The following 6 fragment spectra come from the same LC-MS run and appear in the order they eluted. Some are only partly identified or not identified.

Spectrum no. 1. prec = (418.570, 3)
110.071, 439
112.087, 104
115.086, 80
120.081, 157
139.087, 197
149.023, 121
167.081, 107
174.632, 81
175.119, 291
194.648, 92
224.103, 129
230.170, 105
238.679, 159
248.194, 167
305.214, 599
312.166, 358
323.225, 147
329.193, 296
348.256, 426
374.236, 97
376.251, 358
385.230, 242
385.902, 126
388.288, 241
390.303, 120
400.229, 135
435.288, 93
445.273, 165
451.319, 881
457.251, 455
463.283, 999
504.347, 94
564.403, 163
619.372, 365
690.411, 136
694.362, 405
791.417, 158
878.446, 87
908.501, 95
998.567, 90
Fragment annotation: 175.119 = y_1 +R | 329.193 = y_3 +PG | 400.229 = y_4 +A | 457.251 = y_5 +G | 312.166 = y_7 2+ +S[Dehydrated]P | 694.362 = y_8 +A | 791.417 = y_9 +P | 878.446 = y_10 +S | 376.251 = b_1 +[TMTpro]-A | 463.283 = b_2 +S | 445.273 = b_2-H2O | 348.256 = a_1 | 435.288 = a_2 | 139.087 = internal-S[Dehydrated]P-CO | 167.081 = internal-S[Dehydrated]P | 224.103 = internal-S[Dehydrated]PG | 112.087 = immonium R-NH3 | 305.214 = whole tag
Rank 1: [TMTpro]-ASPAS[Dehydrated]PGAPGR
Assignment confidence: 80%
Alternatives: other (20%)

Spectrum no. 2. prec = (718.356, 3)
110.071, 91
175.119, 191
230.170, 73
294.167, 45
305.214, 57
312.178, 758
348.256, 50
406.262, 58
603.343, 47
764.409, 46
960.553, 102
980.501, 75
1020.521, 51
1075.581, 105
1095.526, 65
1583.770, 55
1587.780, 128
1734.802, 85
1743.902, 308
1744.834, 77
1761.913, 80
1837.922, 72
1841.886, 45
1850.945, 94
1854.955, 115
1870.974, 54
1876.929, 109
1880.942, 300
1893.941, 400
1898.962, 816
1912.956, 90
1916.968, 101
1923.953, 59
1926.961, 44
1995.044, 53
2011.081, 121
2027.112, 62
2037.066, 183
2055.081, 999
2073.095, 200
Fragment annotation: -
Rank 1: no peptide assigned

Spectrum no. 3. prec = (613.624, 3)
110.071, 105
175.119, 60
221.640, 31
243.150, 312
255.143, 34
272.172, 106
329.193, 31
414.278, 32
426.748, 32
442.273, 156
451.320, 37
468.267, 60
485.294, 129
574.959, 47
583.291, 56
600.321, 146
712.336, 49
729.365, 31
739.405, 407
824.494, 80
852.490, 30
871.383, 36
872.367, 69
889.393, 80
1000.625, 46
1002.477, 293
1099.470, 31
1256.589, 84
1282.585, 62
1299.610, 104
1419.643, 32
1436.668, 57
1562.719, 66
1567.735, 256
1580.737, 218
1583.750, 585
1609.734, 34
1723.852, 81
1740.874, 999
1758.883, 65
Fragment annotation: 175.119 = y_1 +R | 272.172 = y_2 +P | 485.294 = y_4 +GR | 243.150 = y_4 2+ | 600.321 = y_5 +N[Deamidated] | 729.365 = y_6 +E | 889.393 = y_7 +C[Carbamidomethyl] | 1002.477 = y_8 +I | 442.273 = b_1 +[TMTpro]-H | 221.640 = b_1 2+ | 255.143 = y_2-NH3 | 468.267 = y_4-NH3 | 583.291 = y_5-NH3 | 712.336 = y_6-NH3 | 871.383 = y_7-H2O | 872.367 = y_7-NH3 | 1299.610 = y_11-H3PO4 | 739.405 = b_4-H3PO4 | 852.490 = b_5-H3PO4 | 426.748 = b_5-H3PO4 2+ | 1256.589 = b_8-H3PO4 | 414.278 = a_1 | 110.071 = immonium H
Rank 1: [TMTpro]-HIS[Phospho]DIC[Carbamidomethyl]EN[Deamidated]GRPR
Assignment confidence: 90%
Modified residues: a TMTpro tag on the N-terminus, phosphorylation on S3, carbamidomethylation on C6 and deamidation on N8 | Formula: C66[13C]7H121N22[15N]2O27PS | Share of listed intensity explained: 47% | Cleavages seen: 8 of 11 | Residues whose order the peaks leave open: I2-D4, G9-R10

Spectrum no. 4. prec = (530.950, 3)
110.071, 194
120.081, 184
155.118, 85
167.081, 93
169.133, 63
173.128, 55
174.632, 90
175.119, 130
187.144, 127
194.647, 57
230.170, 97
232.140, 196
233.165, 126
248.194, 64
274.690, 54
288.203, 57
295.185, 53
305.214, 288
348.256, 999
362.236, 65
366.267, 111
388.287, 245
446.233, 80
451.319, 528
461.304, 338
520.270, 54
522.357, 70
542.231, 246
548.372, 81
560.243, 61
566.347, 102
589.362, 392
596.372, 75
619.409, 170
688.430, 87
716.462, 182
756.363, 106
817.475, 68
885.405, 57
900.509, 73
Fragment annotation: 175.119 = y_1 +R | 232.140 = y_2 +G | 560.243 = y_6 | 362.236 = b_1 +[TMTpro]-G | 461.304 = b_2 +V | 589.362 = b_3 +Q | 688.430 = b_4 +V | 817.475 = b_5 +E | 542.231 = y_6-H2O | 756.363 = y_8-H2O | 885.405 = y_9-H2O | 900.509 = b_6-H2O | 305.214 = whole tag
Rank 1: [TMTpro]-GVQVETISS[Dehydrated]GDGR
Assignment confidence: 35%
Alternatives: [TMTpro]-GVQVETIS[Dehydrated]SGDGR (35%); [TMTpro]-GVQVETISSGD[Dehydrated]GR (15%); other (15%)

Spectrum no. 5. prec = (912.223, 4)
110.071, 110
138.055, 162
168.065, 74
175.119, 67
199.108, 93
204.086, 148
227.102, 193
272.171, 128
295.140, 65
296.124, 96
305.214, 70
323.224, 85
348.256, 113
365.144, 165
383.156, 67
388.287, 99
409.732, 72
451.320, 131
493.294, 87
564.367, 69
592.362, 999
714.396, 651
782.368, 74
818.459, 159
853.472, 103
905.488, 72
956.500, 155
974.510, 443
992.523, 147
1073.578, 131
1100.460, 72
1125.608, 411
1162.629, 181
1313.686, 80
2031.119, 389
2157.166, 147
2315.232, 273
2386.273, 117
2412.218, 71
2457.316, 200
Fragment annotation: 175.119 = y_1 +R | 272.171 = y_2 +P | 714.396 = y_6 | 1125.608 = y_10 | 1313.686 = y_12 +ST | 2031.119 = y_16 | 493.294 = b_2 +[TMTpro]-TS | 592.362 = b_3 +V | 818.459 = b_5 +PE | 905.488 = b_6 +S | 992.523 = b_7 +S | 1162.629 = b_9 +VA | 2157.166 = y_18-H3PO4 | 2315.232 = y_20-H3PO4 | 2386.273 = y_21-H3PO4 | 2457.316 = y_22-H3PO4 | 974.510 = b_7-H2O | 1073.578 = b_8-H2O | 564.367 = a_3 | 199.108 = internal-TP | 227.102 = internal-PE | 305.214 = whole tag
Rank 1: [TMTpro]-TSVPESSVAAGTGS[Phospho]PSK[TMTpro]TSTPNTVPMLTPR
Assignment confidence: 90%
Modified residues: a TMTpro tag on the N-terminus, phosphorylation on S14 and a TMTpro tag on K17 | Formula: C140[13C]14H260N37[15N]4O55PS | Share of listed intensity explained: 73% | Cleavages seen: 12 of 29 | Residues whose order the peaks leave open: T1-S2, P4-E5, V8-A9, A10-S14, P15-T18, S19-T20, P21-V24, P25-T28

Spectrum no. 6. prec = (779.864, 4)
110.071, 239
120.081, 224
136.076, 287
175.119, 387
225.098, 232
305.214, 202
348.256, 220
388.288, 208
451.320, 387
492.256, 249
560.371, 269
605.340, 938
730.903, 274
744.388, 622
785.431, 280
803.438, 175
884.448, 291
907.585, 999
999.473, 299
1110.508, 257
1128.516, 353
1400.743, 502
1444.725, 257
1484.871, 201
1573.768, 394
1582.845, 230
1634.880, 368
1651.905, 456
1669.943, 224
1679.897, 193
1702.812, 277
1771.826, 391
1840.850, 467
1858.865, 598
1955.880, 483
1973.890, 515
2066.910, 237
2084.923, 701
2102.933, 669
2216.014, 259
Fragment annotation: 175.119 = y_1 +R | 744.388 = y_6 | 1400.743 = b_7 | 884.448 = y_8-H3PO4 | 999.473 = y_9-H3PO4 | 1128.516 = y_10-H3PO4 | 907.585 = b_3-H3PO4 | 1582.845 = b_9-H3PO4 | 1679.897 = b_10-H3PO4 | 305.214 = whole tag
Rank 1: [TMTpro]-SK[TMTpro]T[Phospho]PPSNLS[Phospho]PIEDAS[Phospho]PTEELR
Assignment confidence: 70%
Alternatives: [TMTpro]-S[Phospho]K[TMTpro]TPPSNLS[Phospho]PIEDAS[Phospho]PTEELR (5%); [TMTpro]-SK[TMTpro]TPPS[Phospho]NLS[Phospho]PIEDAS[Phospho]PTEELR (5%); other (20%)

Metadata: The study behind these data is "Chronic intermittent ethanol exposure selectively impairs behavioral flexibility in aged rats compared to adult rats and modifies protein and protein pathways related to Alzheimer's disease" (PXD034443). The sample material stems from Rattus norvegicus. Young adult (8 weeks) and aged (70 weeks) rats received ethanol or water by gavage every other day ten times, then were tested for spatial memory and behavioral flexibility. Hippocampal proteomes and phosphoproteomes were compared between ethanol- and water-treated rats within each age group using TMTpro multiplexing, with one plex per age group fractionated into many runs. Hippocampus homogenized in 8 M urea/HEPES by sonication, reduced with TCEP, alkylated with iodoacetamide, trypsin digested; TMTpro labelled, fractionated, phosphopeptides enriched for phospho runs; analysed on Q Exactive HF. Recorded for this sample: material: hippocampus; time: aged (70 weeks old at start); extract: phosphopeptide enrichment; tmt mix: ethanol gavage and water gavage rats; fraction: 4. Proteolysis was carried out with trypsin. Spectra from Q Exactive HF.